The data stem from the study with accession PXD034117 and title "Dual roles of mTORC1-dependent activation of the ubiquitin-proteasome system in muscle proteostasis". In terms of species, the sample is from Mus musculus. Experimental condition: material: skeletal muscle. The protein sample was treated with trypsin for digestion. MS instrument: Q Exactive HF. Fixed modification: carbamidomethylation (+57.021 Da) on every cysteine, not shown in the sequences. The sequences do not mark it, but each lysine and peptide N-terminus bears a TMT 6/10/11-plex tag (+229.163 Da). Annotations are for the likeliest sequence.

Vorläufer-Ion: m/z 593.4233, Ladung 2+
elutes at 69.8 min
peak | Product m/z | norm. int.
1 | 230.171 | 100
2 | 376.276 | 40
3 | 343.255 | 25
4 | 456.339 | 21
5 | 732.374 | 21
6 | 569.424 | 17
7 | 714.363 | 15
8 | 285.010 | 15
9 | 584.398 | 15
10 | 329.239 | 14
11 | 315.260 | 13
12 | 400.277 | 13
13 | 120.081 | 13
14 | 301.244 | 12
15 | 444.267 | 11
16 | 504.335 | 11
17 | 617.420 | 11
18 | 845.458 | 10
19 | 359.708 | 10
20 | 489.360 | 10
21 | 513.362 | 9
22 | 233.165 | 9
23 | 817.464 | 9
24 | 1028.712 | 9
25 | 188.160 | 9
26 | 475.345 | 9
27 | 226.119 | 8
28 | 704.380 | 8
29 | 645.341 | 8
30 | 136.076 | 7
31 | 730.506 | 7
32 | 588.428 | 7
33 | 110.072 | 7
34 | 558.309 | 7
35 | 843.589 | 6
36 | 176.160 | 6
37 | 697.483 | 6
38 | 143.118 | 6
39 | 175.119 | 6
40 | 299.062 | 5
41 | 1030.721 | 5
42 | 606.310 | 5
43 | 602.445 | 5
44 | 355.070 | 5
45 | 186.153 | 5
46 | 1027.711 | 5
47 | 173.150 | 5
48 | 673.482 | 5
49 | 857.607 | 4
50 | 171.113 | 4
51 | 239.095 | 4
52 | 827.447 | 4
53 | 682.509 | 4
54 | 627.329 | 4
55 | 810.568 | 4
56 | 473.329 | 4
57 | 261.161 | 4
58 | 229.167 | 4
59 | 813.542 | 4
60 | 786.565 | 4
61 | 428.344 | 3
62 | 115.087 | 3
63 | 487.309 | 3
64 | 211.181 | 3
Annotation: y1 +K (376.276), y2 +L (489.360), y3 +I (602.445), y4 +A (673.482), y5 +L (786.565), y6 +A (857.607), b1 +V (329.239), b2 +A (400.277), b3 +L (513.362), b4 +A (584.398), b5 +I (697.483), b6 +L (810.568), a1 (301.244), tag ion (230.171)
Call: VALAILK, 75% or VALALLK, 25%
The I/L forms fit the peaks equally well.